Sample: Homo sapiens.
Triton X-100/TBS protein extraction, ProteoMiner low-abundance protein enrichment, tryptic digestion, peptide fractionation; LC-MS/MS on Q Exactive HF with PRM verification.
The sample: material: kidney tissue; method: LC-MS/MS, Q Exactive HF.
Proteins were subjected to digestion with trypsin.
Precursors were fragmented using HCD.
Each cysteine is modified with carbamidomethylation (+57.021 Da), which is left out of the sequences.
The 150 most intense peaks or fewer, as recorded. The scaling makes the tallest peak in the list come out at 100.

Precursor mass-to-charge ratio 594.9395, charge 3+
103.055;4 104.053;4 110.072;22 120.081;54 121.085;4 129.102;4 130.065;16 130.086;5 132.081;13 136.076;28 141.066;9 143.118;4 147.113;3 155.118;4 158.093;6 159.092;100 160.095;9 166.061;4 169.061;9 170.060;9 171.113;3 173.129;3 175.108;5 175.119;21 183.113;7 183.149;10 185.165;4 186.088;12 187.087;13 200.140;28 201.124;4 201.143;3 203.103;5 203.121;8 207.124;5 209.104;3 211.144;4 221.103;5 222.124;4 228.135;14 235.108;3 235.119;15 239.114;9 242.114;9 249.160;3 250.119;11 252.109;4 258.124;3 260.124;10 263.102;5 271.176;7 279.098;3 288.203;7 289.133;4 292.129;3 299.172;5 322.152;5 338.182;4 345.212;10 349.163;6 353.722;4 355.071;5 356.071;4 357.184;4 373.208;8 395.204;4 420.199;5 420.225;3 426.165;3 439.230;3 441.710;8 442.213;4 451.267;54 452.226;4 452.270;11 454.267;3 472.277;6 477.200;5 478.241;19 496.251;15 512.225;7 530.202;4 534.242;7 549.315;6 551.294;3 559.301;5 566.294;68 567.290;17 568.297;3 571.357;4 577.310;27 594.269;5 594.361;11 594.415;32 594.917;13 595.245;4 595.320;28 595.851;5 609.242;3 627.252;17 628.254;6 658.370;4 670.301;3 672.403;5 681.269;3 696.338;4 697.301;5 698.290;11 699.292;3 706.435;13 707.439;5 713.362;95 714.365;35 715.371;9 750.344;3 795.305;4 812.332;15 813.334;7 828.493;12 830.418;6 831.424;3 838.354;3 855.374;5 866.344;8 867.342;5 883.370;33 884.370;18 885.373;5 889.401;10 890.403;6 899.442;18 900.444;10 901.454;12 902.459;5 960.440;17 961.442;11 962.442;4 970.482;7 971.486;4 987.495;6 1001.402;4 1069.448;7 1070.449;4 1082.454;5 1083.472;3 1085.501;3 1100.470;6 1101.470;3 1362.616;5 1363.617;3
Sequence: ANPHNYDAWFDYLR at M+1, good
Chemical formula: C83H108N22O23 | Monoisotopic mass: 1780.7958 Da | Taxon: Homo sapiens | Measured neutral mass: 1781.797 Da (M+1 peak)
Marked peaks:
159.092  imm W
713.362  y5
566.294  y4
451.267  y3
120.081  imm F
714.365  y5+i
883.370  b8
136.076  imm Y
110.072  imm H
175.119  y1
884.370  b8+i
899.442  y6
627.252  int PHNYD
812.332  b7
235.119  int PH
186.088  b2
698.290  int PHNYDA
452.270  y3+i
900.444  y6+i
715.371  y5+2i
160.095  imm W+i
169.061  b2-NH3
441.710  y6-NH3^2
866.344  b8-NH3
970.482  y7
813.334  b7+i
288.203  y2
512.225  int PHNY
271.176  y2-NH3
1069.448  b9
534.242  b5
349.163  int NPH
158.093  a2
628.254  int PHNYD+i
885.373  b8+2i
1362.616  y10
855.374  a8
263.102  int FD
697.301  b6
420.199  b4
207.124  int PH-CO
867.342  b8-NH3+i
971.486  y7+i
121.085  imm F+i
530.202  int HNYD
696.338  y5-NH3
442.213  y6-NH3^2+i
1070.449  b9+i
252.109  int HN
795.305  b7-NH3
357.184  y5^2
750.344  y11^2
1085.501  y8
258.124  int AW
426.165  int FDY
279.098  int YD
699.292  int PHNYDA+i
235.108  int FD-CO
1363.617  y10+i